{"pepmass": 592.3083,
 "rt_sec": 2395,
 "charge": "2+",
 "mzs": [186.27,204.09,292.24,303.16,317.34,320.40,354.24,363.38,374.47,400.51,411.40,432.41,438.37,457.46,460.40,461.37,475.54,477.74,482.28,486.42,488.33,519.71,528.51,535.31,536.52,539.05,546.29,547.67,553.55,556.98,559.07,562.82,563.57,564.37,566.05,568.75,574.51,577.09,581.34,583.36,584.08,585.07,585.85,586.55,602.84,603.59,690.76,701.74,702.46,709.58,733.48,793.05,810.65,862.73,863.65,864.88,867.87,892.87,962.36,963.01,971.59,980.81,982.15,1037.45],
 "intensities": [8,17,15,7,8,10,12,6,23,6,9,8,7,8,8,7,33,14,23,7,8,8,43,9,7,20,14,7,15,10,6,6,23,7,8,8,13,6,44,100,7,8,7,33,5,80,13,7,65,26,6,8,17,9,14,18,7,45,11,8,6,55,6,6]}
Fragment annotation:
317.34,y3 +IGK
374.47,y4 +G
475.54,y5 +T
603.59,y6 +Q
702.46,y7 +V
892.87,y8 +W(kyn)
528.51,y9^2 +Y
556.98,y10^2 +G
292.24,b3 +AGY
482.28,b4 +W(kyn)
581.34,b5 +V
709.58,b6 +Q
810.65,b7 +T
980.81,b9 +GI
186.27,y2-18
457.46,y5-18
586.55,y6-17
563.57,b5-18
583.36,parent-18^2
Putative peptide: AGYW(kyn)VQTGIGK, probability 0.90
Modifications: oxidation to kynurenine on W4 | Elemental formula: C54H82N14O16 | Matched intensity: 62% | Bonds covered: 9 of 10 | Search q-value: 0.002 | Neutral mass: 1182.602 Da | Stretches of unproven order: G10-K11

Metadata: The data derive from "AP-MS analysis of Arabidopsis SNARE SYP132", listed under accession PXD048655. The specimen is from Arabidopsis thaliana. The sample was digested using trypsin. Precursors were fragmented using CID; instrument: LTQ Orbitrap Elite. Fragment m/z values are accurate only to about 0.5.